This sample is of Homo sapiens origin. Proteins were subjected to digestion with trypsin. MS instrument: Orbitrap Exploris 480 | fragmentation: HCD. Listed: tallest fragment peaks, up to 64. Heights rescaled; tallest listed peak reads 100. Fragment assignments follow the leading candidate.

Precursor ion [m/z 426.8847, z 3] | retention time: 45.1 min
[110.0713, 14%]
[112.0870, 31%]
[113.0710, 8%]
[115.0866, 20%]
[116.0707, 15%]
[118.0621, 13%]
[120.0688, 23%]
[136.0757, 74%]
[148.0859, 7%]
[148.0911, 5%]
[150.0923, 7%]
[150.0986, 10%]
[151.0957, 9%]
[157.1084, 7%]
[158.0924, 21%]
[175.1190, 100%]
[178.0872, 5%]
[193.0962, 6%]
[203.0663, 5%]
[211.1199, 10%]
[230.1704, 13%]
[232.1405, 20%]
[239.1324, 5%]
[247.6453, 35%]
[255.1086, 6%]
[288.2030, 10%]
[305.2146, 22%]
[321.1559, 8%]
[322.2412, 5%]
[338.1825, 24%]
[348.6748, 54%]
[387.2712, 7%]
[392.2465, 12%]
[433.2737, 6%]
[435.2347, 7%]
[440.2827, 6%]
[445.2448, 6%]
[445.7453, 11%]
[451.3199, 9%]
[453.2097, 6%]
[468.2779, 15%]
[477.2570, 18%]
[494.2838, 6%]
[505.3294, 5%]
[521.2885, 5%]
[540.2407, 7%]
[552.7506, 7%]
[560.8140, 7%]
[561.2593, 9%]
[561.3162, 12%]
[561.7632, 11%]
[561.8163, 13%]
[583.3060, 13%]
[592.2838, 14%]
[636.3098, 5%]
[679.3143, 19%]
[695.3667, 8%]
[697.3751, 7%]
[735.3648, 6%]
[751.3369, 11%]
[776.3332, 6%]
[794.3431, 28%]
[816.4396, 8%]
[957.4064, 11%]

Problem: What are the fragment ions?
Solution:
R-17 immonium: 112.09
Y immonium: 136.08
y1-18: 157.11
y1-17: 158.09
y1: 175.12
int. DS: 203.07
y3-17(2+): 239.13
y3(2+): 247.65
cleaved tag: 305.21
y2-17: 321.16
y2: 338.18
y5(2+): 348.67
a1: 440.28
b1: 468.28
y3-17: 477.26
y3: 494.28
b2: 583.31
y4-17: 592.28
y5-17: 679.31
y6-17: 794.34

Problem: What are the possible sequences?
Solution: {"[TMTpro]-YDSDRYR": "95%"}